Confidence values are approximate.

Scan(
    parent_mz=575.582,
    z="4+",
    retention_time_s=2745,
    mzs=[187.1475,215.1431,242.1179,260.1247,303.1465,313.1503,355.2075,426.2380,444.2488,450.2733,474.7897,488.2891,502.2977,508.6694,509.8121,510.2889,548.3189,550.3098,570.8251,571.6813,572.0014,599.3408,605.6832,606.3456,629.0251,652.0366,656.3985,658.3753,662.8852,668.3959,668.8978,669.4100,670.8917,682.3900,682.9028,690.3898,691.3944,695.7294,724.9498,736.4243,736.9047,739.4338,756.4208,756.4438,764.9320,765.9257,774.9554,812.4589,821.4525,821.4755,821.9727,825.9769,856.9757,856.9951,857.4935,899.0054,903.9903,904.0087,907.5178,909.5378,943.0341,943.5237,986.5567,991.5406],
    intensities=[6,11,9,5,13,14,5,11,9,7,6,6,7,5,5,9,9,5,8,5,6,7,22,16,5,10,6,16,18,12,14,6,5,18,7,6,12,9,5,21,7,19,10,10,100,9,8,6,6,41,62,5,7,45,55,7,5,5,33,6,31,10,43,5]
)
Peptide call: TILSATALGFLAHKRGLFVHF (prob. 0.99)
Explained intensity: 63%; Cleavages seen: 13 of 20; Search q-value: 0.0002; Source protein: Amine oxidase [flavin-containing] B (Maob, Q8BW75); Protein positions: 500-520; Protein's organism: Mus musculus; Neutral mass: 2298.299 Da
Labelled peaks:
a2	187.1475
b2	215.1431
internal-SAT	260.1247
y2	303.1465
y8++	502.2977
y13+++	510.2889
y9++	570.8251
y10++	606.3456
y17+++	629.0251
b7	658.3753
y11++	662.8852
y19+++	695.7294
y12++	736.4243
y13-NH3++	756.4208
y13++	764.9320
y14++	821.4755
y14++ isotope	821.9727
y15++	856.9951
y15++ isotope	857.4935
y16-NH3++	899.0054
y16++	907.5178
y17++	943.0341
y18++	986.5567

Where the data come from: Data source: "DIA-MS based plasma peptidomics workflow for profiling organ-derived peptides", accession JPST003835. Material from Mus musculus was analysed. Conditions of this sample: material: liver; extract: endogenous peptide extract. No protease digestion was performed before the peptides were measured. The instrument was timsTOF HT.